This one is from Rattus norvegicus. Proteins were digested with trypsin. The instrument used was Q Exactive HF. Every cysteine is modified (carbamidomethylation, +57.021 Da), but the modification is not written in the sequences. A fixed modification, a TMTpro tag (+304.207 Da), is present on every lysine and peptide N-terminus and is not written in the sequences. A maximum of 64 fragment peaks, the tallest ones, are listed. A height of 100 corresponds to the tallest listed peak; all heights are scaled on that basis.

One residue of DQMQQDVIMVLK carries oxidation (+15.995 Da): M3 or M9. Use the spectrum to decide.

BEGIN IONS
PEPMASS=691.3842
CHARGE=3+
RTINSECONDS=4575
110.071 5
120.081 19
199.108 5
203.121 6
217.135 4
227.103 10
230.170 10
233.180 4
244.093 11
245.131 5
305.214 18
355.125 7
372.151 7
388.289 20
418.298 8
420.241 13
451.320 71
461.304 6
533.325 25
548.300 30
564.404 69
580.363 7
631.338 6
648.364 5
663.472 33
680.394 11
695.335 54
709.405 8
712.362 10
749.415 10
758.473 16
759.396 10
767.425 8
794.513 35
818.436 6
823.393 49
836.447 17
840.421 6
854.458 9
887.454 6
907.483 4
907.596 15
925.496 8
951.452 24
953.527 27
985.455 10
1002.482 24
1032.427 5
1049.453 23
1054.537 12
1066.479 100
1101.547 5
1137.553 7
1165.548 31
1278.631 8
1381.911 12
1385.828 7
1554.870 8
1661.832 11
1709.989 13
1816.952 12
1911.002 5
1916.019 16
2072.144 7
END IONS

Placement on M3 fits b3 at 695.335, b4 at 823.393 and b6 at 1066.479; placement on M9 does not. The site is M3, that is, DQM(ox)QQDVIMVLK.

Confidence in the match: secure
Peaks accounted for: 217.14: internal-IM-CO; 244.09: internal-QD; 245.13: internal-IM; 305.21: cleaved tag; 372.15: internal-QQD; 420.24: b1; 451.32: y1; 548.30: b2; 564.40: y2; 631.34: b3-CH4SO; 663.47: y3; 695.34: b3; 759.40: b4-CH4SO; 794.51: y4; 818.44: y11-NH3++; 823.39: b4; 887.45: b5-CH4SO; 907.60: y5; 951.45: b5; 1002.48: b6-CH4SO; 1049.45: b6-NH3; 1066.48: b6; 1101.55: b7-CH4SO; 1137.55: a7; 1165.55: b7; 1278.63: b8; 2072.14: prec